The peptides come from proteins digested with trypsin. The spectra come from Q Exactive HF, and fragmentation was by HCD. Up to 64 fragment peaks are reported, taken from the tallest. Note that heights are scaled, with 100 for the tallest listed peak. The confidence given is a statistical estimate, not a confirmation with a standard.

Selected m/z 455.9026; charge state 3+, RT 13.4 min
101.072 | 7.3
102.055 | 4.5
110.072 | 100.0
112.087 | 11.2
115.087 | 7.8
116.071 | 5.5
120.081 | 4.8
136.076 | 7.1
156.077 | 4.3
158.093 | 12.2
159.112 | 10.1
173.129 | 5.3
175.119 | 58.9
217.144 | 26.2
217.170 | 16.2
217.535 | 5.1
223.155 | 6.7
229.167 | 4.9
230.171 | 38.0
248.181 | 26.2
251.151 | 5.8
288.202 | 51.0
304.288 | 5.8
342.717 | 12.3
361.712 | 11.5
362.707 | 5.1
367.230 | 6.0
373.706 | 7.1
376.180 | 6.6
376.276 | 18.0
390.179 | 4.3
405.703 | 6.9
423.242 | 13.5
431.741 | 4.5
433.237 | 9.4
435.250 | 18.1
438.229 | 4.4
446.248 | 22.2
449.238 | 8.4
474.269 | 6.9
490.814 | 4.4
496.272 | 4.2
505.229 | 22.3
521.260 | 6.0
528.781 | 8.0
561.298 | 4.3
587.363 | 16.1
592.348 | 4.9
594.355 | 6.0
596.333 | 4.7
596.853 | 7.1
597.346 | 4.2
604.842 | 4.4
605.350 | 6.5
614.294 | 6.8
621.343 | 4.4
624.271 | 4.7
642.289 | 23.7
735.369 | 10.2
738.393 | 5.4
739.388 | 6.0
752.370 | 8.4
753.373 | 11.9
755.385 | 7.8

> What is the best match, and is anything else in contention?
(+229.16)-C(+57.02)DHHIADLR (prob. 0.99)

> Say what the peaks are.
mz,ion
175.12,y1
288.20,y2
474.27,y4
587.36,y5
362.71,y6²⁺
505.23,b2
642.29,b3
390.18,b4²⁺
158.09,y1-NH3
624.27,b3-H2O
614.29,a3
110.07,immonium H
112.09,immonium R-NH3
230.17,tag ion

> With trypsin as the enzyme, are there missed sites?
There are none.

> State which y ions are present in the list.
y1, y2, y4, y5 and y6.

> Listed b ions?
b2, b3 and b4.

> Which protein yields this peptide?
Growth arrest-specific protein 7 (Gas7, O55148), residues 263 to 271.